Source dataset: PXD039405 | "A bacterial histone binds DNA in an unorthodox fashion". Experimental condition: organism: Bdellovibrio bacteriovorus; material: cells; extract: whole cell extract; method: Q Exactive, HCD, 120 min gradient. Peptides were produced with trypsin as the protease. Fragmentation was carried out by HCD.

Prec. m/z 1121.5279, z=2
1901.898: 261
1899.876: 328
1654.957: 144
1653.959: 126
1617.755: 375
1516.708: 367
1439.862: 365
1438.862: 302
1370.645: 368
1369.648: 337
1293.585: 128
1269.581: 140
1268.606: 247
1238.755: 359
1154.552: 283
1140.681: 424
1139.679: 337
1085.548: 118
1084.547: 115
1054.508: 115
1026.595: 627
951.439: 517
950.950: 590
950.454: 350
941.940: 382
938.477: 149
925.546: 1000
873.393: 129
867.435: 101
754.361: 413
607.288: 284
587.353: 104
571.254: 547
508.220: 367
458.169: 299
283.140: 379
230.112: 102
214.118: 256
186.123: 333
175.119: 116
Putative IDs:
  NVEPGQTFTNTDAIFVMSDR (confident, 99%)
Modifications: none
Calculated monoisotopic mass: 2241.0372 Da
Error: +1.8 ppm
Explained intensity: 49%
Bonds covered: 13 of 19
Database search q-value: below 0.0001
From protein: Macrolide transporter (B9G79_14910, A0A1Z3NBG2)
Precursor neutral mass: 2241.041 Da
Fragment assignments: 175.119 = y1, 186.123 = a2, 214.118 = b2, 283.140 = int. PGQ, 508.220 = y4, 607.288 = y5, 754.361 = y6, 867.435 = y7, 938.477 = y8, 941.940 = y17-NH3²⁺, 950.454 = y17²⁺, 950.950 = y17²⁺ M+1, 1154.552 = y10, 1268.606 = y11, 1369.648 = y12, 1370.645 = y12 M+1, 1516.708 = y13, 1617.755 = y14, 1899.876 = y17
Likely also present: QTMNLSQSLVITPQLQQAIK/2 at m/z 1121.12, with 230.112 = b2, 587.353 = y5, 925.546 = y8, 1026.595 = y9, 1139.679 = y10, 1238.755 = y11, 1438.862 = y13, 1653.959 = y15